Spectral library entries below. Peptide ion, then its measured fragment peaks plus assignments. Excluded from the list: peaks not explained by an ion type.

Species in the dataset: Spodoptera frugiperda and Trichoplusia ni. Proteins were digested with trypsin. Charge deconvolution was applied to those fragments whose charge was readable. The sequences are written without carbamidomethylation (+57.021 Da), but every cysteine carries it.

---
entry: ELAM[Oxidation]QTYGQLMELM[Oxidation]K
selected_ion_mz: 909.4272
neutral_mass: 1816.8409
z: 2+
mzs: [129.102, 136.076, 147.113, 215.139, 243.134, 294.149, 296.159, 314.171, 407.232, 443.196, 472.280, 536.280, 667.317, 901.479, 1064.548, 1128.547, 1165.591]
intensities: [577, 768, 512, 999, 499, 585, 504, 312, 410, 312, 264, 280, 302, 583, 272, 312, 300]
assignment: ["y1-H2O", "immonium Y", "y1", "a2", "b2", "y2", "b3-H2O", "b3", "y3", "b4-H2O", "y4-CH4SO", "y4", "y5", "y8-CH4SO", "y9-CH4SO", "y9", "y10-CH4SO"]
ID confidence: 0.99

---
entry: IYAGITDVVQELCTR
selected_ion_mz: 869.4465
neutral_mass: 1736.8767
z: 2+
mzs: [136.076, 175.119, 235.107, 242.150, 249.159, 276.166, 277.154, 292.129, 348.191, 377.218, 405.213, 436.197, 549.281, 678.323, 806.380, 905.449, 1004.517, 1119.545, 1220.592, 1333.677, 1390.698, 1461.735]
intensities: [645, 195, 108, 181, 839, 75, 533, 256, 102, 274, 276, 174, 237, 200, 407, 588, 428, 402, 999, 122, 349, 400]
assignment: ["immonium Y", "y1", "internal YA", "internal AGI", "a2", "y2", "b2", "internal YAG", "b3", "a4", "b4", "y3", "y4", "y5", "y6", "y7", "y8", "y9", "y10", "y11", "y12", "y13"]
ID confidence: 0.99

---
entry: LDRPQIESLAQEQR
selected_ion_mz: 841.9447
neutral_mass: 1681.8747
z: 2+
mzs: [158.092, 175.119, 286.151, 303.177, 357.224, 368.192, 385.219, 631.320, 831.431, 852.458, 960.472, 1052.576, 1073.555, 1123.613, 1251.666, 1298.669, 1352.720, 1380.711, 1437.748, 1454.770, 1682.881]
intensities: [13, 64, 14, 81, 11, 11, 59, 12, 20, 17, 28, 15, 20, 23, 16, 100, 12, 47, 34, 150, 999]
assignment: ["y1-NH3", "y1", "y2-NH3", "y2", "a3", "b3-NH3", "b3", "y5", "y7", "b7", "y8", "b9", "y9", "b10", "b11", "y11", "a12", "b12", "y12-NH3", "y12", "p"]
ID confidence: 0.99

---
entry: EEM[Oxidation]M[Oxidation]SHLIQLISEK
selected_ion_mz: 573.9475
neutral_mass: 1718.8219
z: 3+
mzs: [110.072, 129.102, 130.086, 147.113, 225.099, 231.098, 241.082, 242.150, 258.145, 276.155, 355.234, 363.187, 388.117, 476.272, 589.356, 700.389, 717.416, 759.242, 830.499, 872.324, 943.583]
intensities: [273, 454, 364, 600, 193, 169, 191, 204, 242, 207, 192, 999, 433, 457, 404, 344, 330, 322, 271, 176, 157]
assignment: ["immonium H", "y1-H2O", "y1-NH3", "y1", "internal SH", "a2", "b2-H2O", "internal IQ", "y2-H2O", "y2", "internal LIQ", "y3", "b3-H2O", "y4", "y5", "y6-NH3", "y6", "b6-H2O", "y7", "b7-H2O", "y8"]
ID confidence: 0.99